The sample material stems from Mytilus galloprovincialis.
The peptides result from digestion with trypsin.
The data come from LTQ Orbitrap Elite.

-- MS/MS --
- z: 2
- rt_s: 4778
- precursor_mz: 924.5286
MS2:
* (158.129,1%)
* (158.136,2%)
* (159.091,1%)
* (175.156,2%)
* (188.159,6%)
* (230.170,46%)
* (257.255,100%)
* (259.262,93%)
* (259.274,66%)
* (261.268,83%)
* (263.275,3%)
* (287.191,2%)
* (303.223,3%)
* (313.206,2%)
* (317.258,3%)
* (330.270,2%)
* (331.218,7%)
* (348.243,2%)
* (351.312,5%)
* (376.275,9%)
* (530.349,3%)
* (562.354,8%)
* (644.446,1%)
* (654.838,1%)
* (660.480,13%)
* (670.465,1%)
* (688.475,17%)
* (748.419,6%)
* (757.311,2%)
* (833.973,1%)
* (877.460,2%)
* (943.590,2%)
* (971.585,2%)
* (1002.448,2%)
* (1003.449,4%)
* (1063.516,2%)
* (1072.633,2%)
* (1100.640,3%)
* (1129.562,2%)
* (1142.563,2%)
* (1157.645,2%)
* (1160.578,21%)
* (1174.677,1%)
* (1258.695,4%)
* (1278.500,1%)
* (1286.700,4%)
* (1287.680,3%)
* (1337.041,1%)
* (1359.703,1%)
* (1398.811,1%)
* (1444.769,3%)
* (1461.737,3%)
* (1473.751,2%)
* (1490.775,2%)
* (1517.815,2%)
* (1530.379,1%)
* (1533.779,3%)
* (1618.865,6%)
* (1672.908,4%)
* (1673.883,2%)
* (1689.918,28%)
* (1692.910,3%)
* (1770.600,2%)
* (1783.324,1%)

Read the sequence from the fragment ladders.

The precursor at m/z 924.5286 with charge 2+ has a neutral mass of 1847.043 Da.

y series, read from the C-terminus, starting from water plus a proton (19.018):
y1 376.275: +357.257 = K(+229.16)
y2 562.354: +186.079 = W
y(n) 748.419: +186.065 = a gap that could be W, or A + D, or E + G
y(n) 877.460: +129.041 = E
y(n) 1063.516: +186.056 = a gap that could be A + D, or E + G
y(n) 1160.578: +97.062 = P
From the last y ion to the intact peptide (MH+): 687.47 = a gap that could be K(+229.16) + T, after taking off the terminal +229.16

b ladder from the N-terminus, baseline proton = 1.007:
b1 331.218: +330.211 = T with the terminal +229.16
b2 688.475: +357.257 = K(+229.16)
b(n) 971.585: +283.110 = a gap, left open
b(n) 1100.640: +129.055 = E
b(n) 1157.645: +57.005 = G
b(n) 1286.700: +129.055 = E
What is left from the last b ion to MH+ less water: 543.34 = a gap that could be K(+229.16) + W

Reading, N- to C-terminus: [TMT6plex]-TK[TMT6plex]P<gap 186.056>EGEWK[TMT6plex] (unresolved stretches are given as masses).

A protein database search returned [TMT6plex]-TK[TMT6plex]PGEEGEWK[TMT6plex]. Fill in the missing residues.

GE accounts for the 186.056 gap (calc. 186.064).
Peptide mass: 1847.040 Da (calculated).

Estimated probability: 99%
Fragment assignments: 230.17 tag ion, 1160.58 y8, 688.48 b2, 660.48 a2, 376.28 y1, 562.35 y2, 331.22 b1, 748.42 y4, 1258.70 a8, 1286.70 b8, 1100.64 b6, 303.22 a1, 943.59 a5, 1072.63 a6, 1063.52 y7, 971.59 b5, 877.46 y5, 1142.56 y8-H2O, 1517.82 y9, 1157.65 b7, 159.09 imm(W), 670.47 b2-H2O